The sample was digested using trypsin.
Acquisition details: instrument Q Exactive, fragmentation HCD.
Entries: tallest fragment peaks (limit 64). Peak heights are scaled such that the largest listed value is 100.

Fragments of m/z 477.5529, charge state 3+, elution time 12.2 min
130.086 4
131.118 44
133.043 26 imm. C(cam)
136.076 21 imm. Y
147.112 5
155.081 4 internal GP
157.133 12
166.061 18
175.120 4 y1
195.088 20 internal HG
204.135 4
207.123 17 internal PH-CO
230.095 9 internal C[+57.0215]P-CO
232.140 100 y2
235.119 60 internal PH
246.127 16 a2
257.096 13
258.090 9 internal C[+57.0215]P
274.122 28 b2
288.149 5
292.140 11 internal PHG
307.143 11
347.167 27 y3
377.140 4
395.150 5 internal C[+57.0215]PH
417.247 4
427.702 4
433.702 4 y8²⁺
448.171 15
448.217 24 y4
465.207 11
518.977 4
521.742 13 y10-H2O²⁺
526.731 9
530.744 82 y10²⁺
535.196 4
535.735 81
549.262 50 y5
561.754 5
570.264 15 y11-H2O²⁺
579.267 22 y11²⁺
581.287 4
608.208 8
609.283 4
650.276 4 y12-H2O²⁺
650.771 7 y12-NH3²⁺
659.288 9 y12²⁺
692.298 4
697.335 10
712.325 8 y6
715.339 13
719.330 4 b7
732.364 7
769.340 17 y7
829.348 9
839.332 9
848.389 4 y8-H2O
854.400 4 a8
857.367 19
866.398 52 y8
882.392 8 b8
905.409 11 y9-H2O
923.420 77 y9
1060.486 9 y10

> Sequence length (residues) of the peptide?
13 residues.

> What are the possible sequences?
IC[+57.0215]PHGPGYTTDGR
Match probability: 99%

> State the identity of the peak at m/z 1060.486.
Identity of m/z 1060.486: y10 - the last 10 residues (HGPGYTTDGR), charge 1+.

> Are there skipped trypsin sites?
There are none.